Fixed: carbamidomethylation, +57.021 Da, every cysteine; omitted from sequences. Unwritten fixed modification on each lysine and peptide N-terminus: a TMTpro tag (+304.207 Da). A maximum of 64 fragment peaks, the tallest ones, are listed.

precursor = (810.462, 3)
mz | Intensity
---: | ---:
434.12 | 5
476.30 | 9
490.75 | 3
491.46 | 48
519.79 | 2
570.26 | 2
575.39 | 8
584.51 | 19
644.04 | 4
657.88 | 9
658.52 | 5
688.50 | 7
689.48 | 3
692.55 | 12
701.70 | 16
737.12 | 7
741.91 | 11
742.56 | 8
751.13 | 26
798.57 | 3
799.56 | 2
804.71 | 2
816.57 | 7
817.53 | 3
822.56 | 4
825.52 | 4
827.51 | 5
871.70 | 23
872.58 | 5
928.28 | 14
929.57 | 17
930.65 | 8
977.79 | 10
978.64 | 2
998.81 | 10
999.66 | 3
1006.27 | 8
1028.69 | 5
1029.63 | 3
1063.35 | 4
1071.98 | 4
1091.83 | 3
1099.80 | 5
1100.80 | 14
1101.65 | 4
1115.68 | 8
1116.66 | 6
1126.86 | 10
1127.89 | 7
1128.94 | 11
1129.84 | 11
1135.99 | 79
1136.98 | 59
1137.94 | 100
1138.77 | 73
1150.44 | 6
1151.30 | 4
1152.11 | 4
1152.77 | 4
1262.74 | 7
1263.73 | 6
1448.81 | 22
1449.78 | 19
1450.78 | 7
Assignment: EKDGEFSVLQLVGMLR - 99%
Modifications: only the fixed ones
Matched intensity: 42%
Protein match: Ephrin type-A receptor 2 (EPHA2, P29317)
Protein positions: 706-721
Precursor neutral mass: 2428.364 Da
Annotated peaks: y4 = 476.30, y5 = 575.39, y6 = 688.50, y7 = 816.57, y8 = 929.57, y9 = 1028.69, y10 = 1115.68, y11 = 1262.74, y13 = 1448.81, y15++ = 998.81, b3++ = 491.46, b4++ = 519.79, b5++ = 584.51, b6++ = 657.88, b7++ = 701.70, b8++ = 751.13, b10++ = 871.70, b11++ = 928.28, b12++ = 977.79, b13++ = 1006.27, b7-H2O++ = 692.55, b8-H2O++ = 741.91, y6 isotope = 689.48, y7 isotope = 817.53, y8 isotope = 930.65, y9 isotope = 1029.63, y10 isotope = 1116.66, y11 isotope = 1263.73, y13 isotope = 1449.78

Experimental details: The sample was sourced from Homo sapiens. Conditions of this sample: strain: HEK293A; material: cells; extract: streptavidin pulldown of biotinylated proteins; multiplexed conditions: Galphaq(Q209L)-TurboID, Galphaq(wild type)-TurboID, TurboID-CaaX control. The digestion used trypsin. Acquisition details: instrument Orbitrap Fusion, fragmentation CID. Fragment m/z values are accurate only to about 0.5.